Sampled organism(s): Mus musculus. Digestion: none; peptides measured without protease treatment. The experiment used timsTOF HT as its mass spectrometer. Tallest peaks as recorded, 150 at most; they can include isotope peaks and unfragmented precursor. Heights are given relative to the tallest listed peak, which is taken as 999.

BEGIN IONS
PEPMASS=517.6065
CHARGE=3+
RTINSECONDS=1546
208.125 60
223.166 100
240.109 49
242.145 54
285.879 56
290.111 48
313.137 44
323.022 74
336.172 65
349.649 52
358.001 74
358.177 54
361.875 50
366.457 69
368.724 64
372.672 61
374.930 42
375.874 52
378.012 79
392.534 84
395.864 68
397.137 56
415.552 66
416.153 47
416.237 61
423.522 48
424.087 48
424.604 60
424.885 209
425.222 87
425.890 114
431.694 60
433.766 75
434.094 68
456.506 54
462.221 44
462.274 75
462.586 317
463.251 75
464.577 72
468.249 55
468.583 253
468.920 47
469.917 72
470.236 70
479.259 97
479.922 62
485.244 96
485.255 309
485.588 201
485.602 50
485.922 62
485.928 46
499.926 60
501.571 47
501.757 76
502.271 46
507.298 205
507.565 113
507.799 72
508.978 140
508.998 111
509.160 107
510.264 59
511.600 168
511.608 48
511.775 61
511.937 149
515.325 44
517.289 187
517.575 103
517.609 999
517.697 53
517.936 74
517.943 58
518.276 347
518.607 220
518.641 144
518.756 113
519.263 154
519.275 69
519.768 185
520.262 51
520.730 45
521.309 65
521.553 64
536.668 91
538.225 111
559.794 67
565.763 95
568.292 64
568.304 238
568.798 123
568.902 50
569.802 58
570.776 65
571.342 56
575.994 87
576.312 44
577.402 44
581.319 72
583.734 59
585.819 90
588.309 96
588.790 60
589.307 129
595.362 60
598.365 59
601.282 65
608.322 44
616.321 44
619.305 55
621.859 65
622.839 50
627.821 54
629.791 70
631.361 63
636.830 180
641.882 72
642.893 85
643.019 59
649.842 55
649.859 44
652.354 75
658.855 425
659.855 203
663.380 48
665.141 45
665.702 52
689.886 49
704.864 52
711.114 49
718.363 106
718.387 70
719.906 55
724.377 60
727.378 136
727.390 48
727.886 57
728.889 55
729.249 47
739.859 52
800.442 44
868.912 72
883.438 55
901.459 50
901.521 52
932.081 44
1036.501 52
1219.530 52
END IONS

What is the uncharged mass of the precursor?
Take the m/z, subtract 1.00728, multiply what remains by 3, and you get 1549.798 Da.

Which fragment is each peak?
416.237,y3
507.298,y9^2
608.322,y11^2
658.855,y12^2
727.378,y13^2
485.255,y13^3
336.172,b3
538.225,b5
462.221,b9^2
1036.501,b10
568.292,b11^2
636.830,b12^2
649.842,y12-18^2
718.387,y13-18^2
559.794,b11-17^2
627.821,b12-18^2
511.600,p-18^3
517.609,p^3
485.588,y13^3+i
485.922,y13^3+2i
507.799,y9^2+i
511.937,p-18^3+i
517.943,p^3+i

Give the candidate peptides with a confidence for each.
PHTSDGRTAIVHLF, firm, 99%